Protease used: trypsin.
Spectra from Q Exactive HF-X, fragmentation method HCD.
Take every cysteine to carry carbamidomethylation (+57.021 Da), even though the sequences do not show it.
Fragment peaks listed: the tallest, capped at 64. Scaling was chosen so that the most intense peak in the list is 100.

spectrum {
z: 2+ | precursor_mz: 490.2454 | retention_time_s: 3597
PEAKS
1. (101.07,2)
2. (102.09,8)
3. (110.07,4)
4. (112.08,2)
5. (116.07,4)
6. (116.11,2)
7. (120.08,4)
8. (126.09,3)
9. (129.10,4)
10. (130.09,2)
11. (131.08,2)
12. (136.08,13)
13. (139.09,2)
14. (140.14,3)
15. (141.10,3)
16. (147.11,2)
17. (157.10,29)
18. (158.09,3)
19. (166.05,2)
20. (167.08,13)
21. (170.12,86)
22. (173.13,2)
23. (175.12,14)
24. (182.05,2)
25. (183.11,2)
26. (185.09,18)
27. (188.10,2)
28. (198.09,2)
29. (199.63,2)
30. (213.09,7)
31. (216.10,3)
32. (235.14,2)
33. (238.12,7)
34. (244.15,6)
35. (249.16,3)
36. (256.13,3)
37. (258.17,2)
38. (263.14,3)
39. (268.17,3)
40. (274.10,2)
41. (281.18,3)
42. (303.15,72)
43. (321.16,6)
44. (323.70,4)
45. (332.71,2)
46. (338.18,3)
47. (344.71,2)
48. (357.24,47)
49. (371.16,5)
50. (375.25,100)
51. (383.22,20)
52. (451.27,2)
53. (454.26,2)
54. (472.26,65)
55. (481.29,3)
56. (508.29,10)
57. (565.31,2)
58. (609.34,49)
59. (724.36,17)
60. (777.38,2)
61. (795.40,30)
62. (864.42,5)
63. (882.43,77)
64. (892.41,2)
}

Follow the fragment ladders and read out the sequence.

The precursor is at m/z 490.2454, its charge is 2+, and its neutral mass is 978.476 Da.

y series, read from the C-terminus, starting from water plus a proton (19.018):
y1 175.12: +156.10 = R
y2 338.18: +163.06 = Y
y3 451.27: +113.09 = L/I
y4 508.29: +57.02 = G
y5 609.34: +101.05 = T
y6 724.36: +115.02 = D
y7 795.40: +71.04 = A
y8 882.43: +87.03 = S
From: last y ion; to: whole peptide (MH+); difference: 97.05 = P

Reading the b ions from the N-terminus, with a proton (1.007) as the start:
b2 185.09: +184.08 = a gap (could be P + S, in either order)
b3 256.13: +71.04 = A
b4 371.16: +115.03 = D

Peptide match PSADTGLYR; calc. mass 978.477 Da. These steps cannot tell L from I.

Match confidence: high, 99%
Annotated peaks: y1 at 175.12, y2 at 338.18, y3 at 451.27, y4 at 508.29, y5 at 609.34, y6 at 724.36, y7 at 795.40, y8 at 882.43, b2 at 185.09, b3 at 256.13, b4 at 371.16, y1-17 at 158.09, y2-17 at 321.16, y8-18 at 864.42, b2-18 at 167.08, b3-18 at 238.12, a2 at 157.10, internal-SAD at 274.10, imm(Y) at 136.08